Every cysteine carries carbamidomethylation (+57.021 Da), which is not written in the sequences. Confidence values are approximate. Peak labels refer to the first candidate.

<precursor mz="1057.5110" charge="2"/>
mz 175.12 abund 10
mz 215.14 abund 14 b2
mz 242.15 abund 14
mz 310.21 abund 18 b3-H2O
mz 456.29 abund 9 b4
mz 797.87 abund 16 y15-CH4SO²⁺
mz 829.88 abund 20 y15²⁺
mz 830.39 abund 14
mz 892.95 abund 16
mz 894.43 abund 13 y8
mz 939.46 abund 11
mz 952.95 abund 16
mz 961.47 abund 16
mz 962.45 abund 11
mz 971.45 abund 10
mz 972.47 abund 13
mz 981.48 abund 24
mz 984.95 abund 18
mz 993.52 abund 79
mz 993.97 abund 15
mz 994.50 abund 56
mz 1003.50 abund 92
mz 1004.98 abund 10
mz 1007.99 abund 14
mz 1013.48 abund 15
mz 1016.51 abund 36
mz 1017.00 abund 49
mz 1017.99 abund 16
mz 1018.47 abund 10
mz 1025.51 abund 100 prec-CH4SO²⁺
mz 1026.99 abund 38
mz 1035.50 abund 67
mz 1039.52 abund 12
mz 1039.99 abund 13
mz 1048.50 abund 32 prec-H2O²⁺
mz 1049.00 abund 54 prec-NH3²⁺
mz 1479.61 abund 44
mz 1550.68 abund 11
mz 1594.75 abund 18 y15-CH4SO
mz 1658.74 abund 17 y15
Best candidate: LTLQPVDNSTISLQM(ox)GTNK with a calcium ion in place of two protons (+37.947 Da); the site is not settled, tentative, 40%; or other, tentative, 60%
Precursor neutral mass: 2113.007 Da

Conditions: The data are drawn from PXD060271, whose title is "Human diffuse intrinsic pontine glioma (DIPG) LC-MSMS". Organism(s): Homo sapiens. Proteolysis: trypsin. Run on Q Exactive HF, fragmented with HCD.